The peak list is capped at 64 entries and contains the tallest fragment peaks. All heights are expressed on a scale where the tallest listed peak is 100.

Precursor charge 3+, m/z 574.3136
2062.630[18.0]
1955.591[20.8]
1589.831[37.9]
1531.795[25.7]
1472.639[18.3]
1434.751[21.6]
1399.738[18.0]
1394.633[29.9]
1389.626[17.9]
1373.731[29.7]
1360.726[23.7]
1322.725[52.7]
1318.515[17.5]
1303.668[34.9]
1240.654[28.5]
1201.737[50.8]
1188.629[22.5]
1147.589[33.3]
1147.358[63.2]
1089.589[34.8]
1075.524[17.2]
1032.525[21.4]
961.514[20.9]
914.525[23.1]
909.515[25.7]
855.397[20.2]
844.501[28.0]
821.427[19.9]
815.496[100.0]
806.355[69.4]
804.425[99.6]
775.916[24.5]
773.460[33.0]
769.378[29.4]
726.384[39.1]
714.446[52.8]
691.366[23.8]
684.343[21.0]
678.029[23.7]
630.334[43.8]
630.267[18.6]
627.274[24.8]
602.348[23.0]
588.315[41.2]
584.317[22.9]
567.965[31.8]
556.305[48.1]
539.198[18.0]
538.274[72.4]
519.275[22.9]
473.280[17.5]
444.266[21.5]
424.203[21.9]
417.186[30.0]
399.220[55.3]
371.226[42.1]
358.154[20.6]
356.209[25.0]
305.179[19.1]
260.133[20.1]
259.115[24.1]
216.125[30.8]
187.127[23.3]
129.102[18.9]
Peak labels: y15²⁺ (804.425) | b4 (399.220) | y12 (1322.725) | y11²⁺ (588.315) | y13²⁺ (726.384) | y15-H2O (1589.831) | y14²⁺ (775.916) | y5 (519.275) | y13-NH3 (1434.751) | b9 (961.514) | y3 (305.179) | b13-NH3 (1399.738)
Likeliest peptide: IGVEFATRSIQVDGKT
Est. probability: 0.99
Alternatives: none found
Elemental formula: C75H125N21O25
Calculated monoisotopic mass: 1719.9155 Da
Explained intensity: 22%
Backbone bonds with an ion: 8 of 15
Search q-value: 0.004
Measured neutral mass: 1719.919 Da

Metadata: Sample origin: Homo sapiens. Conditions of this sample: run type: fraction series; strain: IHW09052; material: HLA-homozygous B lymphoblastoid cells; medium: RPMI with 15% fetal bovine serum and sodium pyruvate; extract: HLA-DQ-bound peptides (SPVL3 antibody affinity eluate); fraction: RP-HPLC fraction 20. Undigested sample; no protease applied. Acquired on TripleTOF 5600.